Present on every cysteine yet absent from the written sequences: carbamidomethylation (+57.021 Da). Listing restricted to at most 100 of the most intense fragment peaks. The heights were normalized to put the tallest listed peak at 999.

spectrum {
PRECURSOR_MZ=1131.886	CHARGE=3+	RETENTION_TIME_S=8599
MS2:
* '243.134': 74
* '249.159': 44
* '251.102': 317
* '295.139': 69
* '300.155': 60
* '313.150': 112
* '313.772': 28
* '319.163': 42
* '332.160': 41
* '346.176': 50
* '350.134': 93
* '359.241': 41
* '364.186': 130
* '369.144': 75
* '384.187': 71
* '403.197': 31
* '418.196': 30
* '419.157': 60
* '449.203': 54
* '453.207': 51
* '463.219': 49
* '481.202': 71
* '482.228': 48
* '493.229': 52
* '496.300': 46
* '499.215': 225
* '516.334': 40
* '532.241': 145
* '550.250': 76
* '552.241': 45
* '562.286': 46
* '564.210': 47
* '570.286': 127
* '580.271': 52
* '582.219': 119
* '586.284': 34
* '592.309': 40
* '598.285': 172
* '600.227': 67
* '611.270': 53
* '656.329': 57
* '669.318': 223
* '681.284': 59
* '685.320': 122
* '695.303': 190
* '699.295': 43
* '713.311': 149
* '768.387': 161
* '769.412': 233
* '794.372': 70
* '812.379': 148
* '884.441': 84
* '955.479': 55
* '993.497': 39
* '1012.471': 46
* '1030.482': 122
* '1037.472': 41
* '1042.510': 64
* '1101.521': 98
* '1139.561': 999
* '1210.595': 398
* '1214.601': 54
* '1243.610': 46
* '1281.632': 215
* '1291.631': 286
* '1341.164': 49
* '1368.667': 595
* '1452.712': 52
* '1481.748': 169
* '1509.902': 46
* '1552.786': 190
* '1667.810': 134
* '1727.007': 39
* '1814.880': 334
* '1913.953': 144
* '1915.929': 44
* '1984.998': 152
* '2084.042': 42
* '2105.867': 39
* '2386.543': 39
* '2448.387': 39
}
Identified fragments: y10 at 1139.561; y13 at 1368.667; y11 at 1210.595; y17 at 1814.880; b2 at 251.102; y25(2+) at 1291.631; y6 at 769.412; internal PSQAD at 499.215; y12 at 1281.632; b6-H2O at 695.303; y15 at 1552.786; internal PSQADV at 598.285; y14 at 1481.748; y15-NH3(2+) at 768.387; y19 at 1984.998; b6 at 713.311; b7 at 812.379; b5-H2O at 532.241; y18 at 1913.953; y16 at 1667.810; b3 at 364.186; y10(2+) at 570.286; a6 at 685.320; internal PSQ at 313.150; internal EGY at 350.134; y7 at 884.441; b5 at 550.250; internal IE at 243.134; internal PSQA at 384.187; b7-H2O at 794.372; internal PSQ-H2O at 295.139; y9 at 1042.510; internal IEG at 300.155; y5 at 656.329; y8 at 955.479; internal EGYV at 449.203; b4 at 493.229; b3-H2O at 346.176; internal YIEG at 463.219; y26(2+) at 1341.164; y4 at 496.300; y20 at 2084.042; y3 at 359.241
Top hit: SYIEGYVPSQADVAVFDAISAAPSADLCHALR, 99%
Monoisotopic mass: 3392.6347 Da | Explained intensity: 77% | Cleavages seen: 24 of 31 | Protein: Elongation factor 1-beta (EEF1B2, A0A671YXD7) | Residues: 23-54

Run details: Derived from Sparus aurata. Sample details: material: liver; trial: overcrowding; time: 54 days. Proteolysis: trypsin. Data were collected on Q Exactive.